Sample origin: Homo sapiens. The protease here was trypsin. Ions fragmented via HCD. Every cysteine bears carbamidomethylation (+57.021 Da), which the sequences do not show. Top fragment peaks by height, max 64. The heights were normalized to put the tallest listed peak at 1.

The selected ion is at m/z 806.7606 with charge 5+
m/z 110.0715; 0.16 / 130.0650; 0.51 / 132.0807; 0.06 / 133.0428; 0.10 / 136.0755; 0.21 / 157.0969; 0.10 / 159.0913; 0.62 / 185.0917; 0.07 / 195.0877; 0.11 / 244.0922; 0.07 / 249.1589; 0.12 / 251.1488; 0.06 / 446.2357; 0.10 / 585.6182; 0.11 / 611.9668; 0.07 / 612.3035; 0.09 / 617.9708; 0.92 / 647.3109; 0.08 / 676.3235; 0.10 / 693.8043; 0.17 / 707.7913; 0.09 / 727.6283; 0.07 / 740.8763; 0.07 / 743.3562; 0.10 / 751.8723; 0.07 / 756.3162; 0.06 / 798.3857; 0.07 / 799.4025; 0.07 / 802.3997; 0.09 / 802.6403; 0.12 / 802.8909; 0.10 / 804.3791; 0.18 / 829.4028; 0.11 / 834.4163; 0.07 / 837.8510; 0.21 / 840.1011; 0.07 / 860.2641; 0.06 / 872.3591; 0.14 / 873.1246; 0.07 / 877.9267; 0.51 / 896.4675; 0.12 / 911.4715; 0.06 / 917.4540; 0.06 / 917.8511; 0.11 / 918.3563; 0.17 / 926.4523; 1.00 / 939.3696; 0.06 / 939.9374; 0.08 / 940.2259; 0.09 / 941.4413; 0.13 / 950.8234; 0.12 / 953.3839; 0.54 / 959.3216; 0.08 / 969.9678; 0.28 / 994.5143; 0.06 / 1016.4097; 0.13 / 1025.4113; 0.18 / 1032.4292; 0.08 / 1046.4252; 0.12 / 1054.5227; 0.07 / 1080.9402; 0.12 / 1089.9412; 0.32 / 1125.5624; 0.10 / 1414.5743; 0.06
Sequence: HGTCEDCVLARDPYCAWSPPTATCVALHQTESPSR (prob. 99%)
Formula: C168H257N51O57S4 | Theoretical neutral mass: 4028.7662 Da | Intensity explained: 66% | Source protein: Semaphorin-4D (SEMA4D, Q92854) | Location: 506-540 | Organism: Homo sapiens | Measured neutral mass: 4028.767 Da | Residues whose order the peaks leave open: H1-G2, T3-C7, V8-D12, C15-A16, T21-A22, T23-V25, T30-E31, S32-R35
Annotated peaks: imm(H) 110.0715 | imm(C(cam)) 133.0428 | imm(Y) 136.0755 | int SP-28 157.0969 | imm(W) 159.0913 | int SP 185.0917 | b2 195.0877 | int LH 251.1488 | y4 446.2357 | y16^3+ 585.6182 | y17^3+ 617.9708 | y6 676.3235 | b12^2+ 707.7913 | y13^2+ 743.3562 | b13^2+ 756.3162 | y7 804.3791 | y15^2+ 829.4028 | b14^2+ 837.8510 | b7 860.2641 | y16^2+ 877.9267 | y17-18^2+ 917.4540 | y17^2+ 926.4523 | y8 941.4413 | b16^2+ 953.3839 | y18^2+ 969.9678 | b17^2+ 1046.4252 | y9 1054.5227 | b18-18^2+ 1080.9402 | b18^2+ 1089.9412 | y10 1125.5624 | b12 1414.5743